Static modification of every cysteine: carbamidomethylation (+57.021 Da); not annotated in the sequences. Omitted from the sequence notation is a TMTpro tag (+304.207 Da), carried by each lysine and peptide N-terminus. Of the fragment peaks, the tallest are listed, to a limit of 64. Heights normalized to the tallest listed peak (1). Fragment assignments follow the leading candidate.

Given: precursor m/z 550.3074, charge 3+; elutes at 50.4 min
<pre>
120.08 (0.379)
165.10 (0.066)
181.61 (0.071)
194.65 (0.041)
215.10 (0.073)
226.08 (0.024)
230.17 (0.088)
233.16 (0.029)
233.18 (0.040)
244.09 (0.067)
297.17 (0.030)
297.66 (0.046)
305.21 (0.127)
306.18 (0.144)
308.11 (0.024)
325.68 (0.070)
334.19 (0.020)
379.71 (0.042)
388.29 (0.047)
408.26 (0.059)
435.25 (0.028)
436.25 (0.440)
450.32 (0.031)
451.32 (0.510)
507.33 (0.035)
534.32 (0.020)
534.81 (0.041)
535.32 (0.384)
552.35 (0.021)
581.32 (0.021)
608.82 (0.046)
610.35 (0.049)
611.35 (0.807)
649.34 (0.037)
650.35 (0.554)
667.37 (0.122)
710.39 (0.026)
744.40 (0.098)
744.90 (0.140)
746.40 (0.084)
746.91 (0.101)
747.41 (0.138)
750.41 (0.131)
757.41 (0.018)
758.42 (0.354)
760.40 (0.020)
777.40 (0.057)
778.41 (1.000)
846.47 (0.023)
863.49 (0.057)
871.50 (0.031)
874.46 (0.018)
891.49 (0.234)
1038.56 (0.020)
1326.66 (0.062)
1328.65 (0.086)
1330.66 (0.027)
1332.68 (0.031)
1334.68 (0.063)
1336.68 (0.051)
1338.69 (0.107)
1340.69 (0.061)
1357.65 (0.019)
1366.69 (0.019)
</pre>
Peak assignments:
y1+ +K: 451.32
y2+ +C: 611.35
y2++: 306.18
y3+ +F: 758.42
y3++: 379.71
y4+ +L: 871.50
b1+ +M: 436.25
b2+ +V: 535.32
b3+ +D: 650.35
b4+ +Q: 778.41
b5+ +L: 891.49
b6+ +F: 1038.56
y2-NH3++: 297.66
b4-H2O+: 760.40
b5-NH3+: 874.46
a1+: 408.26
a2+: 507.33
a4+: 750.41
a5+: 863.49
int(VD): 215.10
int(DQ): 244.09
int(FC): 308.11
imm. F: 120.08
whole tag: 305.21
Top candidate: MVDQLFCK
Match probability: 99%
Modified residues: only the fixed ones
Elemental formula: C61[13C]14H123N13[15N]4O19S2
Calculated monoisotopic mass: 1647.8974 Da
Matched intensity: 72%
Cleavages seen: 7 of 7
From protein: General transcription factor II-I (GTF2I, P78347)
Stretches of unproven order: none

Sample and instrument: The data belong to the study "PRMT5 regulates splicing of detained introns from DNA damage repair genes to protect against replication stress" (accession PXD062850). The sample was prepared from Homo sapiens. Sample conditions: material: Merkel cell carcinoma cells. Proteins were subjected to digestion with trypsin. MS/MS on Orbitrap Eclipse, fragmentation by HCD.